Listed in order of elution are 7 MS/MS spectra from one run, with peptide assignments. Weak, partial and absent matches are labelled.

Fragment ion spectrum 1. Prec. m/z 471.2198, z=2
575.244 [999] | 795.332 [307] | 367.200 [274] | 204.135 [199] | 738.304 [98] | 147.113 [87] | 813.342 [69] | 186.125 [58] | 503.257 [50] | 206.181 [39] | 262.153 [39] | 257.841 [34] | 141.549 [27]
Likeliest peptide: SRDTDYGK (70%)
What each peak is: y1 (147.113), y2-H2O (186.125), y2 (204.135), y3 (367.200), b5 (575.244), b6 (738.304), b7 (795.332)

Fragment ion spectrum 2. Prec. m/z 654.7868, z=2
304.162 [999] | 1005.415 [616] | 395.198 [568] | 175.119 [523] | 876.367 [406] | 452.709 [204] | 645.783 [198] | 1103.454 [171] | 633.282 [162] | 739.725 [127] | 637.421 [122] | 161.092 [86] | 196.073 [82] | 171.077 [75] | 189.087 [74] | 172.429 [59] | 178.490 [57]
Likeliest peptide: STSEDRAEEER (99%)
Mods: none
Precursor error: +0.1 ppm
Share of listed intensity explained: 90%
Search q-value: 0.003
Peptide ends: one end was not made by the enzyme
What each peak is: a2 (161.092), b2-H2O (171.077), y1 (175.119), b2 (189.087), y2 (304.162), y6^2+ (395.198), y7^2+ (452.709), y5 (633.282), precursor-H2O^2+ (645.783), b8 (876.367), b9 (1005.415), y9-NH3 (1103.454)

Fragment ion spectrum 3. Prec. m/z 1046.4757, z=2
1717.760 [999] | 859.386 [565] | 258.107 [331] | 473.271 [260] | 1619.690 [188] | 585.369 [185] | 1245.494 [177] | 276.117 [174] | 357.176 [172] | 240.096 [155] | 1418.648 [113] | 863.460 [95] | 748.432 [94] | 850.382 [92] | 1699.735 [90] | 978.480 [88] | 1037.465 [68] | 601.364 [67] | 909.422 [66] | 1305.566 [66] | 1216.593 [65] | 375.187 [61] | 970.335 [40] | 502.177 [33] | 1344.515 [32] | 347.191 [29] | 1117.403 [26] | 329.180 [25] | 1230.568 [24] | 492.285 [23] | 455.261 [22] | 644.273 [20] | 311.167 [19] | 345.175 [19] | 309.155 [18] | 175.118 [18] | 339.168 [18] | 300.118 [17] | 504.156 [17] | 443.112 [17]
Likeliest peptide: SSTVPSDSDTHDDFKPTQK (99%)
Mods: none
Precursor error: -1.2 ppm
Share of listed intensity explained: 78%
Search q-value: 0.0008
Peptide ends: one end was not made by the enzyme
What each peak is: b3-H2O (258.107), b3 (276.117), internal PSD (300.118), a4 (347.191), b4-H2O (357.176), b4 (375.187), y4-H2O (455.261), y4 (473.271), internal PSDSD (502.177), y5 (601.364), y6 (748.432), y15-H2O^2+ (850.382), y15^2+ (859.386), y7 (863.460), y8 (978.480), precursor-H2O^2+ (1037.465), y10 (1216.593), b13 (1344.515), y12 (1418.648), b15 (1619.690), y15 (1717.760)

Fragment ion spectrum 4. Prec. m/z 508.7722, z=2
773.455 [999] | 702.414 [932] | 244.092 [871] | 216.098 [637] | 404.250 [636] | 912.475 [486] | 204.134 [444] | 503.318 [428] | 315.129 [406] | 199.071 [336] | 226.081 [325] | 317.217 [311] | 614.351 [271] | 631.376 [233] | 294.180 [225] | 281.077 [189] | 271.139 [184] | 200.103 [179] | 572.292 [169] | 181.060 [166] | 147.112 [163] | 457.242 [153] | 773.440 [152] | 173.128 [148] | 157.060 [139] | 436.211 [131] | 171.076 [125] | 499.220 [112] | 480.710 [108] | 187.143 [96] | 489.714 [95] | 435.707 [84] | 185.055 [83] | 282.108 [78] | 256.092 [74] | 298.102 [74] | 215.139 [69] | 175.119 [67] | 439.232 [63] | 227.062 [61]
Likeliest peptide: NEAAQVSIGK (99%)
Mods: none
Precursor error: +0.0 ppm
Share of listed intensity explained: 68%
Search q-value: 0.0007
Peptide ends: one end was not made by the enzyme
What each peak is: y1 (147.112), internal AQ (200.103), y2 (204.134), a2 (216.098), b2-H2O (226.081), b2 (244.092), internal AAQ (271.139), b3-NH3 (298.102), b3 (315.129), y3 (317.217), y4 (404.250), y5 (503.318), y6-NH3 (614.351), y6 (631.376), y7 (702.414), y8 (773.455)

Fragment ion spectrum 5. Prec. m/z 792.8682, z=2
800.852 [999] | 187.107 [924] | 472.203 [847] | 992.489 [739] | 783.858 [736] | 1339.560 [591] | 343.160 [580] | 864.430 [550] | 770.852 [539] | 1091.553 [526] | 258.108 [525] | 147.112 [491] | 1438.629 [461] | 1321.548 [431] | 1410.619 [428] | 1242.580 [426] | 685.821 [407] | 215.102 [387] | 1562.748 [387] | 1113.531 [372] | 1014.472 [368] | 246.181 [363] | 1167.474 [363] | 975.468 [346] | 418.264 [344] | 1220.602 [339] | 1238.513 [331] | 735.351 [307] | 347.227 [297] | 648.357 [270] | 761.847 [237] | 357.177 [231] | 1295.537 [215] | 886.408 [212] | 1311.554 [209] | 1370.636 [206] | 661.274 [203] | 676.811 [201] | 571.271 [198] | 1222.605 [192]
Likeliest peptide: no reliable match

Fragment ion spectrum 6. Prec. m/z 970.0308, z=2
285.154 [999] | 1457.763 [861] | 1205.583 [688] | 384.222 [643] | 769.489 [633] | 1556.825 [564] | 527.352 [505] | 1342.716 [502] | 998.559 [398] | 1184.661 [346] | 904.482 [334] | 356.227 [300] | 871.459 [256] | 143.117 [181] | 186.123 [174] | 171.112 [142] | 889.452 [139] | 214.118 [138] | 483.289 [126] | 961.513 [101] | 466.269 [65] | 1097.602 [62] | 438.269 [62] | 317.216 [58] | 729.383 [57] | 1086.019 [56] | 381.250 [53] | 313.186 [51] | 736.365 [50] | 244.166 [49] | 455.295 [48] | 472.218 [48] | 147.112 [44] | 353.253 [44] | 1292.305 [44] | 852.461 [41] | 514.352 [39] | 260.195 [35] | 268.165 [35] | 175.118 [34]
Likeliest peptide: GINVVNGTSVNN(deam)GGKPLGIK (98%)
Mods: deamidation on N12
Precursor error: -3.3 ppm
Share of listed intensity explained: 62%
What each peak is: a2 (143.117), y1 (147.112), b2 (171.112), internal GK (186.123), internal NV (214.118), y2 (260.195), internal PLG (268.165), b3 (285.154), internal NVV (313.186), y3 (317.216), a4 (356.227), internal PLGI (381.250), b4 (384.222), a5 (455.295), b5-NH3 (466.269), b5 (483.289), y5 (527.352), y8 (769.489), precursor-NH3^2+ (961.513), y10 (998.559), y12 (1184.661), y14 (1342.716)

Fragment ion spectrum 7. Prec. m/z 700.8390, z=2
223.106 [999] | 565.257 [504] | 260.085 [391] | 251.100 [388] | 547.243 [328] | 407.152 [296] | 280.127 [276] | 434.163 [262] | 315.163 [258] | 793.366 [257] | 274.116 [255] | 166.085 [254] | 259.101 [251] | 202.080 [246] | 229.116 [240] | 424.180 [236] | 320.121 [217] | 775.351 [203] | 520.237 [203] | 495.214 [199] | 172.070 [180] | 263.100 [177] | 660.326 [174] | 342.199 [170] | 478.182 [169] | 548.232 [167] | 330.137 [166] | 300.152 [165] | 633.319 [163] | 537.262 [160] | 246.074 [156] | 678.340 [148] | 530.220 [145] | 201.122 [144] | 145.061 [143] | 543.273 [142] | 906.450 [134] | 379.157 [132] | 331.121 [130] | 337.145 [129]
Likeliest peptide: SYSNLLDLASGNF (99%)
Mods: none
Precursor error: +1.1 ppm
Share of listed intensity explained: 80%
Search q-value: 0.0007
Peptide ends: one end was not made by the enzyme
What each peak is: internal SG (145.061), y1 (166.085), internal GN (172.070), internal LD-CO (201.122), internal SN (202.080), a2 (223.106), internal LD (229.116), b2 (251.100), internal SGN (259.101), y2-NH3 (263.100), y2 (280.127), internal DLA (300.152), internal SNL (315.163), b3-H2O (320.121), internal ASGN (330.137), y3 (337.145), internal LLD (342.199), y4-NH3 (407.152), y4 (424.180), b4-H2O (434.163), y5 (495.214), a5 (537.262), b5-H2O (547.243), b5-NH3 (548.232), b5 (565.257), b6-H2O (660.326), b6 (678.340), b7-H2O (775.351), b7 (793.366), b8 (906.450)

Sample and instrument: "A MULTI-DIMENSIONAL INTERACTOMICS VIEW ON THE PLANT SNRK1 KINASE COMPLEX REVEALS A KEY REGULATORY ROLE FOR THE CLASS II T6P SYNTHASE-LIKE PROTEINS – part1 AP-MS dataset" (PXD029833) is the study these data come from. Sampled organism(s): Arabidopsis thaliana. Digestion: trypsin.